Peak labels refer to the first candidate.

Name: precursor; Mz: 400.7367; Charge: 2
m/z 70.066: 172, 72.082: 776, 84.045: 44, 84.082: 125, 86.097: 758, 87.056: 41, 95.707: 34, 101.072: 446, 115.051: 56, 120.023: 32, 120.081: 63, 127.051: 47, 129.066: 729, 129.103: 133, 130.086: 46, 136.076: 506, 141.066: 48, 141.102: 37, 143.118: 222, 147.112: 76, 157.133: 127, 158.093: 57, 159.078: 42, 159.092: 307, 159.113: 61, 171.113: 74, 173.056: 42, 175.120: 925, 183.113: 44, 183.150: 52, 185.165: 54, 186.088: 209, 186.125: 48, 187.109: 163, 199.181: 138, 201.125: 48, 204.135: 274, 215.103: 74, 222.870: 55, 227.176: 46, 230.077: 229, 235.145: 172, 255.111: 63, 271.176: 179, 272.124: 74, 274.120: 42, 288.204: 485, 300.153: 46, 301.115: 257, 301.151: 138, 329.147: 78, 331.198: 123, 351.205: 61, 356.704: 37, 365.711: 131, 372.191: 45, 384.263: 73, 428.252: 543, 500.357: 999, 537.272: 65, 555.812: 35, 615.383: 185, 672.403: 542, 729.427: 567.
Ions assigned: y1 (175.120), y2 (288.204), y4 (500.357), y5 (615.383), y6 (672.403), y7 (729.427), b2 (129.066), b3 (186.088), b4 (301.115), y2-NH3 (271.176), y3-NH3 (384.263), y7-NH3 2+ (356.704), a2 (101.072), a3 (158.093), int(GG-CO) (87.056), int(GG) (115.051), int(GD) (173.056), int(DV-CO) (187.109), int(LI-CO) (199.181), int(DV) (215.103), int(LI) (227.176), int(GGD) (230.077), int(GDV) (272.124), int(GGDV) (329.147), V immonium (72.082), L/I immonium (86.097)
Peptide: AGGDVLIR
Probability correct: 0.98
Mods: none | Chemical formula: C34H61N11O11 | Calculated monoisotopic mass: 799.4552 Da | Error: +4.5 ppm | Bonds covered: 6 of 7 | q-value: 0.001 | Measured neutral mass: 799.459 Da | Order not fixed by the main ion series: V5-L6

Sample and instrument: Species sampled: Verticillium dahliae JR2. Sample conditions: strain: JR2; material: mycelium; medium: potato dextrose medium; time: 72 h growth; extract: GFP-Trap affinity pull-down. Cleavage enzyme: trypsin. Note that the instrument was Q Exactive HF. These are deconvoluted peaks, so an ion of higher charge, the precursor included, can appear at its 1+ m/z.